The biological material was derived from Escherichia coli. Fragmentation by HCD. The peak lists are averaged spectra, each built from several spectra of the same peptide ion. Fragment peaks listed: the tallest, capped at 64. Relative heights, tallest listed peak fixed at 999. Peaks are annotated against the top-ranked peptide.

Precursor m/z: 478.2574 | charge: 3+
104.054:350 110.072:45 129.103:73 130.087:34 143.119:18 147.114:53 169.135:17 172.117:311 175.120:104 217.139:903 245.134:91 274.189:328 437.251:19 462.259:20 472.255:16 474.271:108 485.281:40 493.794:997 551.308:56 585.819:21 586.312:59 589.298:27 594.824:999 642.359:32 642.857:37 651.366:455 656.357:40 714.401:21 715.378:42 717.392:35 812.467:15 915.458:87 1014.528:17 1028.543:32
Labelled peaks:
- 175.120: y1
- 274.189: y2
- 474.271: y4
- 589.298: y5
- 717.392: y6
- 437.251: y7(2+)
- 493.794: y8(2+)
- 551.308: y9(2+)
- 594.824: y10(2+)
- 651.366: y11(2+)
- 245.134: b2
- 485.281: y8-NH3(2+)
- 585.819: y10-H2O(2+)
- 586.312: y10-NH3(2+)
- 642.359: y11-H2O(2+)
- 642.857: y11-NH3(2+)
- 217.139: a2
- 472.255: precursor-H2O(3+)
- 104.054: M immonium
Putative IDs:
- MISDIRKDAEVR [0.99]
Modifications: none | Calculated mass: 1431.7504 Da | Protein: Ribosome-recycling factor (frr, P0A805) | Location: 1-12 | Taxon: Escherichia coli | Order not fixed by the main ion series: A9-E10